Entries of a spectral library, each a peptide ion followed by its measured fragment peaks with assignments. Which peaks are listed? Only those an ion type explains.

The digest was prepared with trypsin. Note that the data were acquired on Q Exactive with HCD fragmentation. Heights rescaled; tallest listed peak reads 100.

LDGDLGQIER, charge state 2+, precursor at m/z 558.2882
84.05	2	imm(E-H2O)
86.10	100	imm(L/I)
101.07	1	imm(Q)
145.06	1	int(DG-CO)
173.06	1	int(DG)
175.12	16	y(1)+
201.12	25	a(2)+
229.12	26	b(2)+
243.13	2	int(IE)
286.14	5	b(3)+
288.08	9	int(DGD)
299.17	1	int(LGQ)
304.16	7	y(2)+
373.17	2	a(4)+
383.15	6	b(4)-H2O+
401.17	12	b(4)+
417.24	6	y(3)+
486.26	2	a(5)+
514.25	1	b(5)+
545.30	5	y(4)+
602.32	45	y(5)+
715.41	25	y(6)+
830.44	5	y(7)+
887.46	23	y(8)+
1002.48	11	y(9)+
Match confidence: 0.99